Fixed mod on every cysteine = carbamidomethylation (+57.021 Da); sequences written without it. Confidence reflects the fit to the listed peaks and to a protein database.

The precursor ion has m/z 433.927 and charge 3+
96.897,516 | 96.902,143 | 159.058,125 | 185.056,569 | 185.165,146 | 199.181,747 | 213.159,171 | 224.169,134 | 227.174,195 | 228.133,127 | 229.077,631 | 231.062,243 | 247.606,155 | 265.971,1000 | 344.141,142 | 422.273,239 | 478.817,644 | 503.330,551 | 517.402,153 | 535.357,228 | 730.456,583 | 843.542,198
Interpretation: DDLILNIISRK [0.99]
Modifications: none; Molecular formula: C57H102N16O18; Bonds covered: 5 of 10; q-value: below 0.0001; Protein match: Transmembrane protein 126A (Tmem126a, Q9D8Y1); Species: Mus musculus
Peak labels:
mz,ion
503.330,y4
730.456,y6
843.542,y7
422.273,y7^2
478.817,y8^2
535.357,y9^2
231.062,b2
344.141,b3

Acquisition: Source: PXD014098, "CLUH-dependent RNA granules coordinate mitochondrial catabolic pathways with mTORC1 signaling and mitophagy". Sample origin: Mus musculus. Recorded for this sample: material: primary hepatocytes; genotype: liver-specific Cluh knockout. For digestion, trypsin was used. Spectra were acquired by HCD fragmentation; the instrument was Q Exactive.